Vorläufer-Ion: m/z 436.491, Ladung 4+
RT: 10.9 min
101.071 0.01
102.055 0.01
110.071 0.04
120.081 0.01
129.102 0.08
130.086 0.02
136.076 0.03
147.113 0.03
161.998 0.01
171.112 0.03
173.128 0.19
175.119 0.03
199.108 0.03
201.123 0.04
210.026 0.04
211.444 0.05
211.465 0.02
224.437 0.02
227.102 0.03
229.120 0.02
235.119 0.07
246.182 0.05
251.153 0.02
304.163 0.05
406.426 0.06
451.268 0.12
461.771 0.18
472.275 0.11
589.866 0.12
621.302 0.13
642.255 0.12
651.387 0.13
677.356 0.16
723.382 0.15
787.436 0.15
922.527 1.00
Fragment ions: 922.527 = y8, 173.128 = a2, 461.771 = y8++, 677.356 = internal PPQKPE, 723.382 = y13++, 621.302 = internal PTTSPH, 451.268 = internal PPQK, 472.275 = y4, 129.102 = y1-H2O, 235.119 = internal PH, 246.182 = y2, 201.123 = b2, 110.071 = H immonium, 171.112 = internal PT-CO, 147.113 = y1, 227.102 = internal PE, 199.108 = internal PT, 229.120 = internal EV, 130.086 = y1-NH3, 102.055 = E immonium, 101.071 = Q immonium
Candidate peptides: {"TVPTTSPHPPQKPEVK": 0.90}
PTMs: none
Molecular formula: C78H127N21O24
Cleavages seen: 6 of 15
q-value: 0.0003

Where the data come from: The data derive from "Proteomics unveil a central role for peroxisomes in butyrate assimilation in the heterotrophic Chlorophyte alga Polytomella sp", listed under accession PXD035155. The material is from Polytomella sp. SAG 198.80. Recorded for this sample: strain: SAG 198.80; material: cells; medium: HBP medium with butyrate (1 gC/L); time: exponential growth phase. The proteins were cleaved with trypsin. Spectrometer: Q Exactive HF.